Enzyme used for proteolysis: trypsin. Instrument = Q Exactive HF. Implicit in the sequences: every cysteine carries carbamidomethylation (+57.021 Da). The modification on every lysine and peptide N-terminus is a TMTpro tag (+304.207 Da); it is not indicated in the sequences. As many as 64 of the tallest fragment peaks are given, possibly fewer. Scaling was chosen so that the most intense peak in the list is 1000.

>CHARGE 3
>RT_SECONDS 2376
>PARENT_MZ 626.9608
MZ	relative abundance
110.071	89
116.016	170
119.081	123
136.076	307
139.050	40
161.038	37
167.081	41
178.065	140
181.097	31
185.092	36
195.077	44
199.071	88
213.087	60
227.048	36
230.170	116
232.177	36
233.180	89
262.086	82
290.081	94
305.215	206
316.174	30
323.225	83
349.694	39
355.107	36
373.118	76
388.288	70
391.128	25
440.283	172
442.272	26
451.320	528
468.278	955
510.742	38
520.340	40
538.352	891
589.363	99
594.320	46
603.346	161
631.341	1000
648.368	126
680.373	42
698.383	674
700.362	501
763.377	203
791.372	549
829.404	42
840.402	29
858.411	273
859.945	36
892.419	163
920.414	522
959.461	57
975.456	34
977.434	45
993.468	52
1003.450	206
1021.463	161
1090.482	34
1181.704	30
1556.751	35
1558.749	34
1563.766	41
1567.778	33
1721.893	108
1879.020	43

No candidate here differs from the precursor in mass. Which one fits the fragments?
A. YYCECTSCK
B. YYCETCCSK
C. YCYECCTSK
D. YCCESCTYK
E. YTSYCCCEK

Best fit: B
Per candidate, the matched b and y ions number 8 for A, 11 for B, 6 for C, 2 for D and 2 for E.

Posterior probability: 0.99
Annotation: imm Y 136.076, internal TC 262.086, internal CE 290.081, tag ion 305.215, y3++ 349.694, internal CET-H2O 373.118, internal CET 391.128, a1 440.283, y1 451.320, b1 468.278, y2-H2O 520.340, y2 538.352, a2 603.346, b2 631.341, y3-H2O 680.373, y3 698.383, a3 763.377, b3 791.372, y4-H2O 840.402, y4 858.411, a4 892.419, b4 920.414, y5 959.461, a5 993.468, b5-H2O 1003.450, b5 1021.463